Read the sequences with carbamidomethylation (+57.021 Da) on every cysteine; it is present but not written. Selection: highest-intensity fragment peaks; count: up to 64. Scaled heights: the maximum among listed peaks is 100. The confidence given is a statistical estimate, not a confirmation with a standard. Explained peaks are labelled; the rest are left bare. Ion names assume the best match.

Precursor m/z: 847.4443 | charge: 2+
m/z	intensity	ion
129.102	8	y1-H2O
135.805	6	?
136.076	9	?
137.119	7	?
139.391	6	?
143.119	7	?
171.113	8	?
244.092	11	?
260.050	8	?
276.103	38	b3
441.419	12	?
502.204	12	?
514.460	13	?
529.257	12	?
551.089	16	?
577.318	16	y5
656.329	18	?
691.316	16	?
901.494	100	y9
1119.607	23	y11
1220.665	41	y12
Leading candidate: AGM[+15.9949]VVTFAPAGVTTEVK (90%)
PTMs: oxidation on M3; Calculated monoisotopic mass: 1692.8757 Da; Mass error: -1.0 ppm; Cleavages seen: 5 of 16; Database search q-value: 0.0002; Protein: Elongation factor 1-alpha 1 (TEF1, P0CY35); Position in protein: 272-288; Taxon: Candida albicans; Neutral mass: 1692.874 Da

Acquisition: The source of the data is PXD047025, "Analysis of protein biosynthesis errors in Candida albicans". The sample analysed here came from Candida albicans. Sample conditions: strain: T0; genotype: wild type; material: cells; medium: YPD; time: exponential phase (OD 1.0-1.5). Proteolysis: trypsin. The instrument used was Q Exactive.